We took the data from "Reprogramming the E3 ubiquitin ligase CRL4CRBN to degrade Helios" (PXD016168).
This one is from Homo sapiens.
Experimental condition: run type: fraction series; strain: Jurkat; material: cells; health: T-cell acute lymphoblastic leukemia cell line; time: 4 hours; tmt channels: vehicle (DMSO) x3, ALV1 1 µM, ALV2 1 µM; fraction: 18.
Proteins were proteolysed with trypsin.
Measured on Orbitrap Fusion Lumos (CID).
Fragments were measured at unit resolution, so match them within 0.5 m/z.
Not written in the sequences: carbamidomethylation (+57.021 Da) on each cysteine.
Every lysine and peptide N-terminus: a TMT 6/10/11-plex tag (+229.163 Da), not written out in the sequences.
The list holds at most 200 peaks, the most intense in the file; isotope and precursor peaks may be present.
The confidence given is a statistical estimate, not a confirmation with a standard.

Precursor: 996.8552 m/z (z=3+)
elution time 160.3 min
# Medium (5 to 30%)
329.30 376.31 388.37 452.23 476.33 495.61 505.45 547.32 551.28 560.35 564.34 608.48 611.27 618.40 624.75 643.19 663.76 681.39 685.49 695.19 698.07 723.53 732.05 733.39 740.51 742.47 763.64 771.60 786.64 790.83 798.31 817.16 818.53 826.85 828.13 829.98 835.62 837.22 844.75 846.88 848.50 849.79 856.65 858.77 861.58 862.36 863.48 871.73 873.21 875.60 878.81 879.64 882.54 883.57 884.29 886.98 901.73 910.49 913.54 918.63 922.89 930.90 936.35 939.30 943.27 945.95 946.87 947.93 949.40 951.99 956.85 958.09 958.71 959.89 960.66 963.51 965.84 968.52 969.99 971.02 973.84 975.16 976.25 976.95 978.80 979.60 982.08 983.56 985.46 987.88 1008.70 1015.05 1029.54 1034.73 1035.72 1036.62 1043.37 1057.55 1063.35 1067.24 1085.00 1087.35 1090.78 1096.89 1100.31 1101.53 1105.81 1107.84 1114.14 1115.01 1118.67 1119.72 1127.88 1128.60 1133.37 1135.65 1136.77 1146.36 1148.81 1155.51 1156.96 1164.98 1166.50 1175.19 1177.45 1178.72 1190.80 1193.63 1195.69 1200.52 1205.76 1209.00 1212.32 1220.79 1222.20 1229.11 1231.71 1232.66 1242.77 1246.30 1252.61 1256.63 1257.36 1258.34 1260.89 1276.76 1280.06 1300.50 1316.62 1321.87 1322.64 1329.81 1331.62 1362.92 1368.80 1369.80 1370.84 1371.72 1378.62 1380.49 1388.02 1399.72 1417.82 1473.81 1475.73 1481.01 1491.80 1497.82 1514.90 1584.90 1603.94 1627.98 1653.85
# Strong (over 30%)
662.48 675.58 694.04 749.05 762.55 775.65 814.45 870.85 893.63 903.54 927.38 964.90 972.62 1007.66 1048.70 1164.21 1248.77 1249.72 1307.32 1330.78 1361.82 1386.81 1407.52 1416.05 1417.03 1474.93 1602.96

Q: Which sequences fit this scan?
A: VFADIQSEEILQHNQNMSGLEK
Posterior probability: 99%

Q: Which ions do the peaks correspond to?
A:
- y1, 376.31
- y2, 505.45
- y4, 675.58
- y5, 762.55
- y6, 893.63
- y7, 1007.66
- y8, 1135.65
- y9, 1249.72
- y10, 1386.81
- y10^2, 694.04
- y11, 1514.90
- y12, 1627.98
- y12^2, 814.45
- y17^2, 1107.84
- y18^2, 1164.21
- y20^2, 1257.36
- y21^2, 1330.78
- b1, 329.30
- b2, 476.33
- b4, 662.48
- b5, 775.65
- b6, 903.54
- b8, 1119.72
- b9, 1248.77
- b10, 1361.82
- b11, 1474.93
- b12, 1602.96
- b16^2, 1048.70
- b17^2, 1114.14
- b20^2, 1242.77
- b21^2, 1307.32
- y8-17, 1118.67
- y10-18, 1368.80
- y10-17, 1369.80
- b7-18, 972.62
- b12-18, 1584.90
- b13^2 or y13^2, 870.85
- b9-17 or y9-18, 1231.71
- y5 13C, 763.64
- y7 13C, 1008.70
- y8 13C, 1136.77
- b10 13C, 1362.92
- y10-17 13C, 1370.84
- b12 13C, 1603.94